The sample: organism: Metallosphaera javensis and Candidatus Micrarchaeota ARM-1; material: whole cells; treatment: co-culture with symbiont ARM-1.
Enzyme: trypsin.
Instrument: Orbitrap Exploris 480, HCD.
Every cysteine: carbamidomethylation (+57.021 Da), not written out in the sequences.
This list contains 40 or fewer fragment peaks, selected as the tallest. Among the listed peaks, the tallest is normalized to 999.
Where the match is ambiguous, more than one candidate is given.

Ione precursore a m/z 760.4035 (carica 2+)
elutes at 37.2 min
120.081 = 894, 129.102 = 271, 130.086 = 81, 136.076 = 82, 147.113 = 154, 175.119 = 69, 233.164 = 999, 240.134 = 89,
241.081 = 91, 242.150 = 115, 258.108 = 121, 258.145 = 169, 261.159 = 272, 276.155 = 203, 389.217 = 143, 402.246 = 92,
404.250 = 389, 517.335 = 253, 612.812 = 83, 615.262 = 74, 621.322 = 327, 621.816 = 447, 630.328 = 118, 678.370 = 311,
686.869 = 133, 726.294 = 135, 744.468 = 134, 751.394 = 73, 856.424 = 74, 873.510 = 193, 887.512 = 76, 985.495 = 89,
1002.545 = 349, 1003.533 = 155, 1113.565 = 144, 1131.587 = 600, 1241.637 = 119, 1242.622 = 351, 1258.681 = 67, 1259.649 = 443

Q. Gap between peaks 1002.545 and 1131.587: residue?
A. Gap 129.042: glutamate (E), residue mass 129.043.

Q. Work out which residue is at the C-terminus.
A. K (lysine).

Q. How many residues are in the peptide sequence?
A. Number of residues: 12.

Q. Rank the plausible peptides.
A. FLQEEENIIKEK 99%

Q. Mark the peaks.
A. 233.164 (a2); 120.081 (imm. F); 1131.587 (y9); 621.816 (y10-NH3^2); 1259.649 (y10); 404.250 (y3); 1242.622 (y10-NH3); 1002.545 (y8); 621.322 (y10-H2O^2); 261.159 (b2); 129.102 (y1-H2O); 517.335 (y4); 276.155 (y2); 873.510 (y7); 258.145 (y2-H2O); 147.113 (y1); 389.217 (b3); 744.468 (y6); 686.869 (y11^2); 258.108 (internal QE); 1241.637 (y10-H2O); 630.328 (y10^2); 242.150 (internal LQ); 130.086 (y1-NH3); 751.394 (parent-H2O^2)

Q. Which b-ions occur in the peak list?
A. b2 and b3.

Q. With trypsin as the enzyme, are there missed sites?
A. Cleavage did not occur after K10; the total is 1.